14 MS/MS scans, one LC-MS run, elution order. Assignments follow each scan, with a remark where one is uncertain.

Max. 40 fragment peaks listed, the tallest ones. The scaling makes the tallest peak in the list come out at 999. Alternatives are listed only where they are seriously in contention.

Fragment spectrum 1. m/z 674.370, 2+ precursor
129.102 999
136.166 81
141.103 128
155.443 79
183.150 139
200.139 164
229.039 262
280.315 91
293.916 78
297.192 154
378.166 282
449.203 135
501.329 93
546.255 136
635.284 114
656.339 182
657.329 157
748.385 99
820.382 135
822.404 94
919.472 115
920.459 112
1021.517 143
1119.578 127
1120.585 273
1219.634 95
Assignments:
- y5, 635.284
- y6, 748.385
- y8, 920.459
- y9, 1021.517
- y10, 1120.585
- y11, 1219.634
Peptide candidates:
1) KVVTTAIKEETE (0.99)

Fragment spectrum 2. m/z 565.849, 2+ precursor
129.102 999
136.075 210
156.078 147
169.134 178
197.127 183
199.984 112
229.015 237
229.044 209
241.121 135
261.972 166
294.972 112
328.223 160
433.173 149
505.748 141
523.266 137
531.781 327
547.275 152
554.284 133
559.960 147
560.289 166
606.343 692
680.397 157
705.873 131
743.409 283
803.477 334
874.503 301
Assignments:
- y3, 328.223
- y7, 680.397
- y9, 874.503
- b8, 803.477
Peptide candidates:
1) KKPPPPSAPVI (0.85)
2) another sequence or form (0.15)

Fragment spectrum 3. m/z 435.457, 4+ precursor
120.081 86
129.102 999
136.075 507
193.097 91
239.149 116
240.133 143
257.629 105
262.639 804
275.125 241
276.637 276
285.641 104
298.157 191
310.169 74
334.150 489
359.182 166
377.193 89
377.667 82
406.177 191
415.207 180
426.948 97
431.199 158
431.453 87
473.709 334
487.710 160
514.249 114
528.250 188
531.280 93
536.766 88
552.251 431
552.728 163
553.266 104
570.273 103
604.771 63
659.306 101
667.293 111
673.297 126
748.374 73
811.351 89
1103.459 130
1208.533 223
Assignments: no assignments
Peptide candidates: none found

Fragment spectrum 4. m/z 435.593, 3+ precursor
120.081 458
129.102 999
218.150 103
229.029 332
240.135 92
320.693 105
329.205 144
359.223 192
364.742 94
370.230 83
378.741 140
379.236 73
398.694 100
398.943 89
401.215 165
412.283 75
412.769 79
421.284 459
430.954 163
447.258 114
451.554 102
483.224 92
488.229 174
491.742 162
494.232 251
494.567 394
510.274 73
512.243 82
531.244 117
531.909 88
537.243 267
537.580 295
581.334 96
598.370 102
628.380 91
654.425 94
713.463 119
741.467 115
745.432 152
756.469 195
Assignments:
- y2, 218.150
- y4, 447.258
- b5, 598.370
- b6, 745.432
- b5-17, 581.334
- Imm-F, 120.081
Peptide candidates:
1) KRLEAFLTQKA (0.85)
2) another sequence or form (0.15)

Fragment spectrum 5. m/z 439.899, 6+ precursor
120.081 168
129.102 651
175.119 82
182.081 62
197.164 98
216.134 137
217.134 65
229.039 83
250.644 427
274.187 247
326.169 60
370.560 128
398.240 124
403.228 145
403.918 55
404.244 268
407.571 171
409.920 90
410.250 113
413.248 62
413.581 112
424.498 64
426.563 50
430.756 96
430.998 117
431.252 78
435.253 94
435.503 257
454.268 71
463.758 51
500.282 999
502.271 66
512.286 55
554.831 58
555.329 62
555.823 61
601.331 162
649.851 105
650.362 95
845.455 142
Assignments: no assignments
Peptide candidates: unidentified

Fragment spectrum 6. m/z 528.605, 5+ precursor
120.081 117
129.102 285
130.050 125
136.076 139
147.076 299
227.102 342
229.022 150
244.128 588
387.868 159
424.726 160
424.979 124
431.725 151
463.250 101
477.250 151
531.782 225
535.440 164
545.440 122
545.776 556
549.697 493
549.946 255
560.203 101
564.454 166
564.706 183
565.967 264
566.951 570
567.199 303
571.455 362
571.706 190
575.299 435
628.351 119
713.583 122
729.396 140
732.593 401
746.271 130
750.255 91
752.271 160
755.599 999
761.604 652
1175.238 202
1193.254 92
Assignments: no assignments
Peptide candidates: none found

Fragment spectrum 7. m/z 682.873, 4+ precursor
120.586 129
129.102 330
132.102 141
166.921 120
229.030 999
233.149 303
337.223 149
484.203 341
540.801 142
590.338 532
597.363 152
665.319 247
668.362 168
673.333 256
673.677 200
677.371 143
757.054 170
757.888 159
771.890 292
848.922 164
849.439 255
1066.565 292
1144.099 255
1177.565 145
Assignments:
- y1, 132.102
- y2, 233.149
- y6, 597.363
- b5, 590.338
- b10^2, 540.801
- b20^2, 1066.565
Peptide candidates:
1) KQHPVPPPAQNQNQVRSPGAPGPLTL (0.60)
2) another sequence or form (0.40)

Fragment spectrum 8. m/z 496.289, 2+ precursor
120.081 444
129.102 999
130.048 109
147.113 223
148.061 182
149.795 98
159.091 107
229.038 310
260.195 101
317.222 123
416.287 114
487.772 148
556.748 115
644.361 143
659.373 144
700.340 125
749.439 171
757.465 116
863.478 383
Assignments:
- y1, 147.113
- y2, 260.195
- y3, 317.222
- y4, 416.287
- y6, 749.439
- y7, 863.478
- y1-18, 129.102
- parent-17^2, 487.772
- Imm-F, 120.081
- Imm-W, 159.091
Peptide candidates:
1) KNWFVGLK (0.99)

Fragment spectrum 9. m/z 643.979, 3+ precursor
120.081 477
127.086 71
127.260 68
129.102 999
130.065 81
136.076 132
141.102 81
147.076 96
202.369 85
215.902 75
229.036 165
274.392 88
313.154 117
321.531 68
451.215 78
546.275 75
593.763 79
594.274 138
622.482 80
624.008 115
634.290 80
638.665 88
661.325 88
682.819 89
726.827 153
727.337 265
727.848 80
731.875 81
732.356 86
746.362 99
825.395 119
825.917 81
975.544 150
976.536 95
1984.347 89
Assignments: no assignments
Peptide candidates: none found

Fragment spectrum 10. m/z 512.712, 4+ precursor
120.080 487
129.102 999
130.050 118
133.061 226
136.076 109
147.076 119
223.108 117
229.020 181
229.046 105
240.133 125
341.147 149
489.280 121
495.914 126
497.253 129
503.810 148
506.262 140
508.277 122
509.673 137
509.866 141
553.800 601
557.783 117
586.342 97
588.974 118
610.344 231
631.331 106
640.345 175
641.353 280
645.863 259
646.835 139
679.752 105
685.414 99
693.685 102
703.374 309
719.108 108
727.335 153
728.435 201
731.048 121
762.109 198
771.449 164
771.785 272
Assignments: no assignments
Peptide candidates: unassigned

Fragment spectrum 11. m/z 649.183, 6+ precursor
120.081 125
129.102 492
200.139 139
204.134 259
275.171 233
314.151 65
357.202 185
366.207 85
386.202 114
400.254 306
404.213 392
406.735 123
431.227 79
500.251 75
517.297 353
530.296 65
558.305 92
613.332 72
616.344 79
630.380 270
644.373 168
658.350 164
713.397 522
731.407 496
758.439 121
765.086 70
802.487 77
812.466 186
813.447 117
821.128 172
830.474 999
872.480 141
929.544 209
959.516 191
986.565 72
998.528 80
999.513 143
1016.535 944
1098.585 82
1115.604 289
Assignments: no assignments
Peptide candidates: no confident match
Some peaks fit a peptide that may have been co-isolated: KASIPFSVVGSNQLIEAKG, 3+, precursor 649.03. Ions: b2 200.139, y2 204.134, y3 275.171, b4 400.254, y4 404.213, y5 517.297, y6 630.380, b6 644.373, b7 731.407, y7 758.439, b8 830.474, y8 872.480, b9 929.544, y9 959.516, b10 986.565, y10 1016.535, y11 1115.604

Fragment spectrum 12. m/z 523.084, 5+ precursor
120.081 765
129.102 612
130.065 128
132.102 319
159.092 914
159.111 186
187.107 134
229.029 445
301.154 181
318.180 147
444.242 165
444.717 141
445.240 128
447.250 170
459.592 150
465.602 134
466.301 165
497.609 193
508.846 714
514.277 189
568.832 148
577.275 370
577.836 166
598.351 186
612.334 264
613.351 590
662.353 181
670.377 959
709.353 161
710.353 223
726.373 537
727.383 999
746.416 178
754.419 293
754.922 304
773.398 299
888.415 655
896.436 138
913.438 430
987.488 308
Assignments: no assignments
Peptide candidates: none found

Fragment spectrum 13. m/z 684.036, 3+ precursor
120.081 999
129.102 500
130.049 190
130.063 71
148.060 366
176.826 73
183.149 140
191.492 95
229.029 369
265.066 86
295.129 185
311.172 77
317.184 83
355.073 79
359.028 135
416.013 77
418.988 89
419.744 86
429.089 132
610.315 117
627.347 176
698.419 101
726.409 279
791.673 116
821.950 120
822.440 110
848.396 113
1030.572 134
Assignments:
- y1, 148.060
- y2, 295.129
- b3, 317.184
- b6, 627.347
- b7, 726.409
- b15^2, 821.950
- y1-18, 130.049
- b6-17, 610.315
- a7, 698.419
- internal PVN, 311.172
- Imm-F, 120.081
Peptide candidates:
1) KSTPVNVPISQKFTDLFE (0.90)

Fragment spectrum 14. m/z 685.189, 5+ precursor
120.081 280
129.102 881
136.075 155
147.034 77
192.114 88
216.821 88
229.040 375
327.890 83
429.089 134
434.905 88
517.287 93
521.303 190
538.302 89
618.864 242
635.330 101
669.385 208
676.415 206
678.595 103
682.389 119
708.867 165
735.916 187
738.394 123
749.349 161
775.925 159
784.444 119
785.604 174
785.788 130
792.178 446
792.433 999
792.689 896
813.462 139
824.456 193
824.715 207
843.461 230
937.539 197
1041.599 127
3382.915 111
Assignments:
- y5, 676.415
- y11^2, 618.864
- y12^2, 669.385
- y14^3, 517.287
- b2^2, 129.102
- Imm-F, 120.081
- Imm-Y, 136.075
Peptide candidates:
1) KKPEKGVQYLIERGFVPDTPVGVAHFLLQR (0.60)
2) another sequence or form (0.40)

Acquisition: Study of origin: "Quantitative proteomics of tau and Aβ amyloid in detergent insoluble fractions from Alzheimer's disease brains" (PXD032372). The biological material was derived from Homo sapiens. Sample conditions: material: frontal cortex; clinical group: Alzheimer's disease. Enzymatic digestion was performed using Lys-N. Instrument: Orbitrap Eclipse (fragmentation by HCD).